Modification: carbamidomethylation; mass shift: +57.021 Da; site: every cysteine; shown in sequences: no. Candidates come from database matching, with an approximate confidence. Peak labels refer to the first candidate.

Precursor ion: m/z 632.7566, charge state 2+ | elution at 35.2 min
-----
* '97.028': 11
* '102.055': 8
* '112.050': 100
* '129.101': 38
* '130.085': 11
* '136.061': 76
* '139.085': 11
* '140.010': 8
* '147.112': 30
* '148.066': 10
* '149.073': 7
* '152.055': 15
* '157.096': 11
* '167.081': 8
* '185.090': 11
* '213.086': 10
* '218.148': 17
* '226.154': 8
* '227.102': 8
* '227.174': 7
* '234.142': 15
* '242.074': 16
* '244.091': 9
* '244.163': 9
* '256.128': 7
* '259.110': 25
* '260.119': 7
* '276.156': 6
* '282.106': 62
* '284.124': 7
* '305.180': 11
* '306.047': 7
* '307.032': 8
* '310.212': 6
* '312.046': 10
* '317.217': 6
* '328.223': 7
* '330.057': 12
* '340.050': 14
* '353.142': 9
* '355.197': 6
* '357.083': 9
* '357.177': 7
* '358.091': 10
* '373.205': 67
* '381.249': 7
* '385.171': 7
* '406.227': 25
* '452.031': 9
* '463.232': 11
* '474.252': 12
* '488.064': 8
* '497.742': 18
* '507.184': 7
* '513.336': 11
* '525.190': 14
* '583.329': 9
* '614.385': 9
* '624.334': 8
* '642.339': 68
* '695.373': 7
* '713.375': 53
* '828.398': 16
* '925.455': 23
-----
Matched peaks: 642.339 -> y6, 373.205 -> y3, 713.375 -> y7, 129.101 -> y1-H2O, 147.112 -> y1, 925.455 -> y9, 497.742 -> y10-H3PO4^2, 242.074 -> b3-H3PO4, 828.398 -> y8, 525.190 -> b6-H3PO4, 340.050 -> b3, 474.252 -> y4, 463.232 -> y9^2, 130.085 -> y1-NH3, 624.334 -> y6-H2O, 102.055 -> imm E, 284.124 -> int. PDA, 695.373 -> y7-H2O, 276.156 -> y2, 355.197 -> y3-H2O
Top hit: DGS(ph)PDAPATPEK (prob. 0.99)
Mods: phosphorylation on S3
Calculated monoisotopic mass: 1263.5020 Da
Error: -2.7 ppm
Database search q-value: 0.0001
Protein match: Microtubule-associated protein 2 (Map2, P15146)
Residues: 1351-1362
Organism: Rattus norvegicus
Neutral mass: 1263.499 Da

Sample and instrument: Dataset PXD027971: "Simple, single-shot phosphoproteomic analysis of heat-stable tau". The study covers Macaca mulatta and Rattus norvegicus. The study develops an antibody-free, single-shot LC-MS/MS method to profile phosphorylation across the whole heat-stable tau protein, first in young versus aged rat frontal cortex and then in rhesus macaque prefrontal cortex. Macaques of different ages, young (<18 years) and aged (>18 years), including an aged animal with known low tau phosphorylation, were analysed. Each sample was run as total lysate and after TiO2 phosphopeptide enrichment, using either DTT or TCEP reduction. For digestion, trypsin was used. Spectra were acquired on Q Exactive.